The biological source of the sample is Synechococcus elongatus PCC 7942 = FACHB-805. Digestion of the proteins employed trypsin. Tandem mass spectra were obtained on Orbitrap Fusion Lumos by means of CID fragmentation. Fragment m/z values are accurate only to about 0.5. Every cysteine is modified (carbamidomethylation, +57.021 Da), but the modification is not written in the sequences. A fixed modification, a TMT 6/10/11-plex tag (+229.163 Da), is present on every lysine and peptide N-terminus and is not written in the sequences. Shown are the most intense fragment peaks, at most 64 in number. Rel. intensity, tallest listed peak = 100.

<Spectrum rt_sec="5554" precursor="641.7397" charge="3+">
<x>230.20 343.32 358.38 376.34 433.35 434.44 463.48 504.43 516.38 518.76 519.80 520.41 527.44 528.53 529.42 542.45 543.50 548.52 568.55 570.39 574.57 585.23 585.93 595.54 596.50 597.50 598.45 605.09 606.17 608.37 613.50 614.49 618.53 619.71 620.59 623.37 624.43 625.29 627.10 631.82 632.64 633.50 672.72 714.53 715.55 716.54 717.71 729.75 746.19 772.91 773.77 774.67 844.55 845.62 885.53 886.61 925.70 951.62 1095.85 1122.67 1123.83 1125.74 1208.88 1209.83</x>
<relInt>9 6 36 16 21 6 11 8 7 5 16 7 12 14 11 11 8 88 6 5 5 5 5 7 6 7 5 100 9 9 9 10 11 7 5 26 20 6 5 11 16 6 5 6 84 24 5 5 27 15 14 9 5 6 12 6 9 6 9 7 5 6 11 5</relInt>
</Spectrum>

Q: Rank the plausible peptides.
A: LLAEVGLIGLPNAGK, probability 99%

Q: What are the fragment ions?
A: 605.09 is b(10)^2+ | 548.52 is b(9)^2+ | 715.55 is y(5) | 358.38 is y(5)^2+ or y(1)-H2O | 746.19 is b(13)^2+ | 716.54 is y(5) 13C | 433.35 is y(2) | 519.80 is b(8)^2+ | 376.34 is y(1) | 885.53 is y(7) | 527.44 is b(3) | 463.48 is b(7)^2+ | 1208.88 is b(10) | 618.53 is y(4) | 925.70 is b(7) | 1095.85 is b(9) | 504.43 is y(3) | 343.32 is b(1) | 886.61 is y(7) 13C | 434.44 is y(2) 13C | 585.23 is y(10)^2+ | 1209.83 is b(10) 13C

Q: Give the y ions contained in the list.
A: y1, y2, y3, y4, y5, y7 and y10.

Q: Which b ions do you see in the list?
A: b1, b3, b7, b8, b9, b10 and b13.

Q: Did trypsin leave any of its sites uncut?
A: No missed cleavages.

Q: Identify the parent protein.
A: GTPase Obg (obg, Q31PN0), residues 158 to 172.